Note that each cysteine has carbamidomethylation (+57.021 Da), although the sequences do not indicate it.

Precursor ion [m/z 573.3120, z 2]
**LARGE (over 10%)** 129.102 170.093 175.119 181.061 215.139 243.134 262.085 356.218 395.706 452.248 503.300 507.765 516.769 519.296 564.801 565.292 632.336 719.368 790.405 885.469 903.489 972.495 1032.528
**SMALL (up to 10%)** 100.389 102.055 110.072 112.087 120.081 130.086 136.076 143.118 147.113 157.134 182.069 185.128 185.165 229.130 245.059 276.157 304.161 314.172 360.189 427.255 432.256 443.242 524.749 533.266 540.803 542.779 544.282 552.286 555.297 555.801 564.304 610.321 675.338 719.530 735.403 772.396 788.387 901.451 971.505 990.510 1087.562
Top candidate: LELASEAKER
Confidence: very strong
PTMs: none
Molecular formula: C48H84N14O18
Share of listed intensity explained: 68%
Backbone bonds with an ion: 8 of 9
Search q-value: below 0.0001
Protein: Histidine ammonia-lyase (hutH, A0A415AEK8)
Protein positions: 27-36
Organism: Bacteroides intestinalis
Measured neutral mass: 1144.609 Da
Residues the ladder does not order: E6-A7
Peak assignments: 102.055 imm. E; 112.087 imm. R-NH3; 157.134 internal LA-CO; 175.119 y1; 185.128 internal LA; 215.139 a2; 243.134 b2; 304.161 y2; 314.172 internal ELA; 356.218 b3; 360.189 y6 2+; 395.706 y7 2+; 427.255 b4; 432.256 y3; 443.242 y8-H2O 2+; 452.248 y8 2+; 507.765 y9-H2O 2+; 516.769 y9 2+; 564.304 precursor-H2O 2+; 564.801 precursor-NH3 2+; 632.336 y5; 719.368 y6; 772.396 y7-H2O; 790.405 y7; 903.489 y8; 971.505 b9; 1032.528 y9

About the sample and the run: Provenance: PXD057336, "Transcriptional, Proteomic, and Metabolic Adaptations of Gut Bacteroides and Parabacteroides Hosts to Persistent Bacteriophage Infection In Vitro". Proteins were cut into peptides with trypsin. Data were collected with HCD fragmentation on Orbitrap Exploris 480.